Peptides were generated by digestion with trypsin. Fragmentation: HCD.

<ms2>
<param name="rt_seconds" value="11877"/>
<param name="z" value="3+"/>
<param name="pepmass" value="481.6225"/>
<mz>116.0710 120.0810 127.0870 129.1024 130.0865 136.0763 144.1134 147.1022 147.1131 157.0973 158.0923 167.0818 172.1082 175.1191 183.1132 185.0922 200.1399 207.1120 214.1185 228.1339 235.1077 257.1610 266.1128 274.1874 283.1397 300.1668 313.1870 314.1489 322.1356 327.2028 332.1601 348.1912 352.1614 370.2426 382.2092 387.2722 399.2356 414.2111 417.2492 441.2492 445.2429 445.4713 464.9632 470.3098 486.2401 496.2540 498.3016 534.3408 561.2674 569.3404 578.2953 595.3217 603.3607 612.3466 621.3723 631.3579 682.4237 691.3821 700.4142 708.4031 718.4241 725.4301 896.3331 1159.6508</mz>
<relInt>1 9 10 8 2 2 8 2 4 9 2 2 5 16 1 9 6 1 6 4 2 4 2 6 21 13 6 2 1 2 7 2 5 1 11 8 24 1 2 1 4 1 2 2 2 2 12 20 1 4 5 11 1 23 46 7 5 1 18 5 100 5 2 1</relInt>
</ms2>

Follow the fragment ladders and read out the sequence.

From precursor m/z 481.6225 and charge 3+, the neutral mass comes to 1441.846 Da.

y ions read from the C-terminal end; the starting point is water plus a proton (19.018):
y1 175.1191: +156.1013 = R
y2 274.1874: +99.0683 = V
y3 387.2722: +113.0848 = L/I
y4 534.3408: +147.0686 = F
y5 621.3723: +87.0315 = S
y6 718.4241: +97.0518 = P
End of the y ladder to MH+: 724.43 = a gap (residues unknown)

Reading the b ions from the N-terminus, with a proton (1.007) as the start:
b1 172.1082: +171.1009 = K with the terminal +43.01
b2 300.1668: +128.0586 = Q
b3 399.2356: +99.0688 = V
b4 498.3016: +99.0660 = V
b5 612.3466: +114.0450 = N
b6 725.4301: +113.0835 = L/I

Spectrum assigned to [Carbamyl]-KQVVNIPSFIVR (calc. 1441.841 Da). Note that the steps do not separate L from I.

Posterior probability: 99%
Fragment annotation: 175.12 y1+, 274.19 y2+, 387.27 y3+, 534.34 y4+, 621.37 y5+, 718.42 y6+, 172.11 b1+, 300.17 b2+, 399.24 b3+, 498.30 b4+, 612.35 b5+, 725.43 b6+, 158.09 y1-NH3+, 257.16 y2-NH3+, 370.24 y3-NH3+, 603.36 y5-H2O+, 700.41 y6-H2O+, 283.14 b2-NH3+, 382.21 b3-NH3+, 595.32 b5-NH3+, 708.40 b6-NH3+, 144.11 a1+, 470.31 a4+, 157.10 int. PS-CO, 167.08 int. PS-H2O, 185.09 int. PS, 200.14 int. QV-CO, 207.11 int. SF-CO, 214.12 int. VN, 228.13 int. QV, 235.11 int. SF, 313.19 int. VVN, 314.15 int. PSF-H2O, 327.20 int. QVV, 332.16 int. PSF, 348.19 int. SFI, 441.25 int. QVVN, 445.24 int. IPSF, 120.08 imm F